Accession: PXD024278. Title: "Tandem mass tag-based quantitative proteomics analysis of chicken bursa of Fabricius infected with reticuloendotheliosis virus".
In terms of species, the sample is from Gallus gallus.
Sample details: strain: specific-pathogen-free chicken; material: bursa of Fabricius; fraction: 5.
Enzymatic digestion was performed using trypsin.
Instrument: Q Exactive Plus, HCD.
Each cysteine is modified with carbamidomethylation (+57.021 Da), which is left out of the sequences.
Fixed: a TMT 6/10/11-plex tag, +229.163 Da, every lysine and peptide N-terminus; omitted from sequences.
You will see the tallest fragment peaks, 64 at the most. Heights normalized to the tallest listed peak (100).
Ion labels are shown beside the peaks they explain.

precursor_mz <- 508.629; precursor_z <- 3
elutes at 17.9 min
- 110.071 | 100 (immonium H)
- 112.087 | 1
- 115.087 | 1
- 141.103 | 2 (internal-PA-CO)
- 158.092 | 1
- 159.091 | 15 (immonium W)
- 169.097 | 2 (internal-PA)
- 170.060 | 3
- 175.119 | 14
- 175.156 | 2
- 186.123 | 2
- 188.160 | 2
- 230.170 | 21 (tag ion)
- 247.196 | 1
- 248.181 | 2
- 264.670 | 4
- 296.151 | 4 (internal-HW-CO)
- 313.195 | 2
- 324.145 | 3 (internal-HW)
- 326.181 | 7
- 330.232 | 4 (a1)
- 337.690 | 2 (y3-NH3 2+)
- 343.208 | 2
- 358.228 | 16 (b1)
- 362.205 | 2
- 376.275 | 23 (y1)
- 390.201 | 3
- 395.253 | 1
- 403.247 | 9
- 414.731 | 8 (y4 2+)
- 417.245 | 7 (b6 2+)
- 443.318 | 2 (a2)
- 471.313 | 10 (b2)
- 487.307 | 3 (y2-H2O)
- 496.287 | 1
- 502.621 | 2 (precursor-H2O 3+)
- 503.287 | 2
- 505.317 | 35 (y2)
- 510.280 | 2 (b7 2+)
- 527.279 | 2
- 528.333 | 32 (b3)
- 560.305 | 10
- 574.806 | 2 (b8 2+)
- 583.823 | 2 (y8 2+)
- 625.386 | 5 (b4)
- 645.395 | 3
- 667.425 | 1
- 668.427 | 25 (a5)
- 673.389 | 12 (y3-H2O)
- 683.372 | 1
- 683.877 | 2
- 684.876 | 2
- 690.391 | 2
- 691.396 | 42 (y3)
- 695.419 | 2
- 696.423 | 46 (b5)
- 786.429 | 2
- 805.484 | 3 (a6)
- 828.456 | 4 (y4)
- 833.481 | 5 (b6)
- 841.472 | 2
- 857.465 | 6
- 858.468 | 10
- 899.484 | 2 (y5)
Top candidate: QLGPAHWEK (confidence 99%)
Molecular formula: C65[13C]8H112N16[15N]2O17; Theoretical neutral mass: 1522.8662 Da; Intensity explained: 81%; Protein match: Family with sequence similarity 98 member A (FAM98A, Q5ZMB0); Position in protein: 195-203; Taxon: Gallus gallus; Precursor neutral mass: 1522.865 Da; Order not fixed by the main ion series: none